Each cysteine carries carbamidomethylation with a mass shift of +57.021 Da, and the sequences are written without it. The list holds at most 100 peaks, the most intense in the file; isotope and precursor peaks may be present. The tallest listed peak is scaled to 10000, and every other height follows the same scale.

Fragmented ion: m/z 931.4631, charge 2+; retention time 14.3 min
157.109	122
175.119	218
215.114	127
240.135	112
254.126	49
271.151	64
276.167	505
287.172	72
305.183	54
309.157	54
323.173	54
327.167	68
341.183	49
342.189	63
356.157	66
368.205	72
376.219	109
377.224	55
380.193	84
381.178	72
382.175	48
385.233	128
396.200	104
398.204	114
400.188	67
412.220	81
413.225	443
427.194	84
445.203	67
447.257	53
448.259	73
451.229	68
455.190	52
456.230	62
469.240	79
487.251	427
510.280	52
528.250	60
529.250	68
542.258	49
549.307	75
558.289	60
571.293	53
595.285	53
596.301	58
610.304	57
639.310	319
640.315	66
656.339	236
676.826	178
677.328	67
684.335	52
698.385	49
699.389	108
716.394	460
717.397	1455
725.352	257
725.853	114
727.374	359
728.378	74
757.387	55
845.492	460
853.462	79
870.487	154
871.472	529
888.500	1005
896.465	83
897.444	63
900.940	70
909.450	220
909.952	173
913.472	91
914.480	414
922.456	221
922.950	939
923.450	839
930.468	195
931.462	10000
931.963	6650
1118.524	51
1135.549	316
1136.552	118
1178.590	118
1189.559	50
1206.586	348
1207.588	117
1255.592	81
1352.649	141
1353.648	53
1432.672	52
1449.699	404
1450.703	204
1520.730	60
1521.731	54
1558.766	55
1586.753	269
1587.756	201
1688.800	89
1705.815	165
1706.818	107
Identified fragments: 175.119 is y1 +R; 276.167 is y2 +T; 656.339 is y6; 727.374 is y7 +A; 1255.592 is y12; 1352.649 is y13 +P; 676.826 is y13++; 1449.699 is y14 +P; 725.352 is y14++; 1520.730 is y15 +A; 1705.815 is y17 +NA; 271.151 is b2 +RN; 342.189 is b3 +A; 413.225 is b4 +A; 510.280 is b5 +P; 1135.549 is b11; 1206.586 is b12 +A; 1586.753 is b16; 157.109 is y1-H2O; 445.203 is y4-NH3; 542.258 is y5-NH3; 639.310 is y6-NH3; 1432.672 is y14-NH3; 1688.800 is y17-NH3; 254.126 is b2-NH3; 396.200 is b4-NH3; 1118.524 is b11-NH3; 1189.559 is b12-NH3; 595.285 is b12-NH3++; 385.233 is a4; 1178.590 is a12; 1558.766 is a16; 922.456 is parent-H2O++; 922.950 is parent-NH3++; 931.462 is parent++; 240.135 is int AAP; 323.173 is int APPG; 381.178 is int PPGE; 640.315 is y6-NH3 isotope; 677.328 is y13++ isotope; 725.853 is y14++ isotope; 728.378 is y7 isotope; 923.450 is parent-NH3++ isotope; 931.963 is parent++ isotope; 1136.552 is b11 isotope; 1207.588 is b12 isotope; 1353.648 is y13 isotope; 1450.703 is y14 isotope; 1521.731 is y15 isotope; 1587.756 is b16 isotope; 1706.818 is y17 isotope
Shortlist:
* RNAAPPPSNTEAPPGETR - 99%
Modified residues: none | Elemental formula: C77H124N26O28 | Bond coverage: 10 of 17 | Protein match: ATP-dependent RNA helicase DDX24 (DDX24, Q9GZR7) | Residues: 261-278 | Taxon: Homo sapiens | Measured neutral mass: 1860.912 Da | Order taken from the database: P7-E11, P13-E16

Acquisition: This sample is of Homo sapiens origin. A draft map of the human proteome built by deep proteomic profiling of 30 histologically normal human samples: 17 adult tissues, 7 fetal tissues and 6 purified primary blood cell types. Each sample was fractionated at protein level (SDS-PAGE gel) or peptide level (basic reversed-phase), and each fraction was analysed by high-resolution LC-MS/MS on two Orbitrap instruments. Recorded for this sample: clinical group: histologically normal; time: adult; material: CD4+ T cells; extract: basic reversed-phase peptide fractionation; method: basic reversed-phase fractionation, LTQ Orbitrap Elite; fraction: 03. The proteins had been digested by trypsin. The peptide ions were fragmented by HCD.